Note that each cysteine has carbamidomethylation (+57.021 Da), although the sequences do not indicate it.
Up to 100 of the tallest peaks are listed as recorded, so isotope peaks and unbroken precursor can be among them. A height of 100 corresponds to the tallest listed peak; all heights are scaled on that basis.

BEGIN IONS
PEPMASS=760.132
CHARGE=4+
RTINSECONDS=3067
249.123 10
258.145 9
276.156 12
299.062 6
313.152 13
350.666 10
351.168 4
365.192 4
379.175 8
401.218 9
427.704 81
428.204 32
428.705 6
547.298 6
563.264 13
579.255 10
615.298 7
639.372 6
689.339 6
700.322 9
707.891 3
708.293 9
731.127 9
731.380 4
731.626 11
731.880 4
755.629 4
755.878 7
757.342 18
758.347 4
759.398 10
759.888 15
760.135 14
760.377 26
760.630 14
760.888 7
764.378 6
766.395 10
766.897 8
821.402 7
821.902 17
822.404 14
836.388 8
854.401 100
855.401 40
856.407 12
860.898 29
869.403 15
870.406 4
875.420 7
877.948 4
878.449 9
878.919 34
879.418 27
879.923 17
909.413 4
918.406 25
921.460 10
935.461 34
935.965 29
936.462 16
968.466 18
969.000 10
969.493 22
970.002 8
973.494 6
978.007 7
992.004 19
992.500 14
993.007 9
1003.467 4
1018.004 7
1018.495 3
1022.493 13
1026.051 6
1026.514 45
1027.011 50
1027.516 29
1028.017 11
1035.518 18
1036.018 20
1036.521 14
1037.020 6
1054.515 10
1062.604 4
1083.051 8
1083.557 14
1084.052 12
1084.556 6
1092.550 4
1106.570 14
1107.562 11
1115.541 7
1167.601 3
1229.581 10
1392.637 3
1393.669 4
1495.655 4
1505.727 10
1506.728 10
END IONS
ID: DPLREEEVFNYIHNILSIPGHSAEEK isolated at M+1 (strong)
Mods: none
Chemical formula: C135H206N36O44
Monoisotopic mass: 3035.4989 Da
Backbone bonds with an ion: 17 of 25
Protein match: Vacuolar protein sorting-associated protein 8 homolog (VPS8, Q8N3P4)
Protein's organism: Homo sapiens
Measured neutral mass: 3036.499 Da (M+1 peak)
Residues the ladder does not order: P2-E7, S22-E24, E25-K26
Interpreted peaks: 258.145 y2-18, 276.156 y2, 350.666 y6^2, 351.168 y6^2 iso1, 365.192 int(IHN), 379.175 y7^2, 427.704 y8^2, 428.204 y8^2 iso1, 428.705 y8^2 iso2, 563.264 y5, 579.255 int(PGHSAE), 615.298 b10^2, 700.322 y6, 731.127 y25^4, 731.380 y25^4 iso1, 731.626 y25^4 iso2, 731.880 y25^4 iso3, 755.629 parent-17^4, 755.878 parent-17^4 iso1, 757.342 y7, 758.347 y7 iso1, 759.888 parent^4, 760.135 parent^4 iso1, 766.395 y14^2, 766.897 y14^2 iso1, 821.902 b13^2, 822.404 b13^2 iso1, 836.388 y8-18, 854.401 y8, 855.401 y8 iso1, 856.407 y8 iso2, 869.403 b7, 870.406 b7 iso1, 878.919 b14^2, 879.418 b14^2 iso1, 879.923 b14^2 iso2, 935.461 b15^2, 935.965 b15^2 iso1, 936.462 b15^2 iso2, 968.466 b8, 992.004 b16^2, 992.500 b16^2 iso1, 993.007 b16^2 iso2, 1026.514 b17-18^2, 1027.011 b17-18^2 iso1, 1027.516 b17-18^2 iso2, 1028.017 b17-18^2 iso3, 1035.518 b17^2, 1036.018 b17^2 iso1, 1036.521 b17^2 iso2, 1037.020 b17^2 iso3, 1054.515 y10, 1083.051 b18-18^2, 1083.557 b18-17^2, 1084.052 b18-17^2 iso1, 1084.556 b18-17^2 iso2, 1115.541 b9, 1167.601 y11, 1229.581 b10, 1392.637 b11, 1505.727 b12, 1506.728 b12 iso1

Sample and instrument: Organism(s): Homo sapiens. The data were collected using HCD fragmentation.